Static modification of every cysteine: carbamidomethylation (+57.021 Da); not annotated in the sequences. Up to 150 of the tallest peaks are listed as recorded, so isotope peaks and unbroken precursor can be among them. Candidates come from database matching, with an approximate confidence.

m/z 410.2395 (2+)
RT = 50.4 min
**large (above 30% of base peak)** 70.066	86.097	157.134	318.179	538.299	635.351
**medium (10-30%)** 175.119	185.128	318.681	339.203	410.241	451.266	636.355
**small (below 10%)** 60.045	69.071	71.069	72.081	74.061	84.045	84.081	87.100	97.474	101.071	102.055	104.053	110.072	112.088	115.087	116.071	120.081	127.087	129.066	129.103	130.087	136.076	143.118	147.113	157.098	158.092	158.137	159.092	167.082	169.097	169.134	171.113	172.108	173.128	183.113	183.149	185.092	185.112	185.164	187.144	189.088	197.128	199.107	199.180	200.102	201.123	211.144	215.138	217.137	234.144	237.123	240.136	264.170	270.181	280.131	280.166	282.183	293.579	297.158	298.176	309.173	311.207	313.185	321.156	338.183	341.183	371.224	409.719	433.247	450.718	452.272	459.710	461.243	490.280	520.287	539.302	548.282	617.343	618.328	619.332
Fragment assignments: 318.179 = y5 2+; 70.066 = imm P; 157.134 = a2; 86.097 = imm L/I; 635.351 = y5; 538.299 = y4; 318.681 = y5 2+ 13C; 185.128 = b2; 451.266 = y3; 636.355 = y5 13C; 175.119 = y1; 410.241 = precursor 2+; 185.092 = int PS; 183.149 = int LP-CO; 539.302 = y4 13C; 157.098 = int PS-CO; 211.144 = int LP; 338.183 = y2; 158.137 = a2 13C; 173.128 = int SL-CO; 452.272 = y3 13C; 618.328 = y5-NH3; 617.343 = y5-H2O; 87.100 = imm L/I 13C; 298.176 = int LPS; 167.082 = int PS-H2O; 136.076 = imm Y; 309.173 = y5-H2O 2+; 71.069 = imm P 13C; 280.166 = int LPS-H2O; 321.156 = y2-NH3; 619.332 = y5-NH3 13C; 520.287 = y4-H2O; 264.170 = b3-H2O; 158.092 = y1-NH3; 183.113 = int SL-H2O; 201.123 = int SL; 282.183 = b3; 60.045 = imm S; 112.088 = imm R-NH3; 461.243 = int PSLY
Assignment: ALPSLYR (prob. 99%)
Chemical formula: C38H62N10O10; Calculated monoisotopic mass: 818.4650 Da; Matched intensity: 85%; Bonds covered: 5 of 6; Precursor neutral mass: 818.464 Da; Residues whose order the peaks leave open: A1-L2

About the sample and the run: The specimen is from Methylocystis hydrogenophila. Conditions of this sample: strain: SC2; material: cells. Protein digestion was performed with trypsin. Acquisition was done on Q Exactive.